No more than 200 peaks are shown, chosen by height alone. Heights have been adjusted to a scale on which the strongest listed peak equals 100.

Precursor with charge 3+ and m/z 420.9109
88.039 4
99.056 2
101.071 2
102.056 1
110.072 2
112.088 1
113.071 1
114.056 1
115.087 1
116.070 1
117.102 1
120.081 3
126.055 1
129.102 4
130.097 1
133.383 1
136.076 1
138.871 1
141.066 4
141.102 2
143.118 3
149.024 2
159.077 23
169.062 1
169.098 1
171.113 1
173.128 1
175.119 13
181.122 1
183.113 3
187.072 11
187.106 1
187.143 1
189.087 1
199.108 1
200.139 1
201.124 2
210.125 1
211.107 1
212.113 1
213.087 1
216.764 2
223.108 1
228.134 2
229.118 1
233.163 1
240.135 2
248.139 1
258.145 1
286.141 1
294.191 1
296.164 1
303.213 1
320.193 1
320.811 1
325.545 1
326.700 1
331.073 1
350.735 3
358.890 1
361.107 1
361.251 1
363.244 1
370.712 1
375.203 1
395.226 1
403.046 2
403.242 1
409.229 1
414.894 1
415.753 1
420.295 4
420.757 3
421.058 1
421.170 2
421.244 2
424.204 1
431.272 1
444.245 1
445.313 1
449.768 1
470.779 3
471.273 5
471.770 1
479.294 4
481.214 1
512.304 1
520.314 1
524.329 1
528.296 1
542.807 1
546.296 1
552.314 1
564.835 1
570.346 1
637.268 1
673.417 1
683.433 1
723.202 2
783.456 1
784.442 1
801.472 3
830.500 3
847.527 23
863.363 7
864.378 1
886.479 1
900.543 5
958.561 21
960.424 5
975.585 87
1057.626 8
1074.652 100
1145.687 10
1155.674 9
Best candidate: DAVQFIRQKR
Reliability: 99%
Mods: none; Elemental formula: C55H93N19O15; Bond coverage: 9 of 9; Measured neutral mass: 1259.711 Da
Identified fragments: 175.119 (y1 +R), 303.213 (y2 +K), 431.272 (y3 +Q), 294.191 (y4++ +R), 350.735 (y5++ +I), 847.527 (y6 +F), 975.585 (y7 +Q), 1074.652 (y8 +V), 358.890 (y8+++), 1145.687 (y9 +A), 187.072 (b2 +DA), 286.141 (b3 +V), 570.346 (y4-NH3), 683.433 (y5-NH3), 830.500 (y6-NH3), 415.753 (y6-NH3++), 958.561 (y7-NH3), 1057.626 (y8-NH3), 564.835 (y9-NH3++), 169.062 (b2-H2O), 88.039 (a1), 159.077 (a2), 258.145 (a3), 143.118 (int. AV-CO), 171.113 (int. AV), 200.139 (int. VQ-CO), 228.134 (int. VQ), 375.203 (int. VQF), 101.071 (Imm-Q), 112.088 (Imm-R-NH3), 120.081 (Imm-F)

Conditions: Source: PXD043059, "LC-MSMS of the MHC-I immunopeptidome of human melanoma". Sample source (organism): Homo sapiens. Conditions of this sample: extract: MHC class I immunoprecipitated peptides. These are peptides measured without any protease digest. The measurements were made on orbitrap.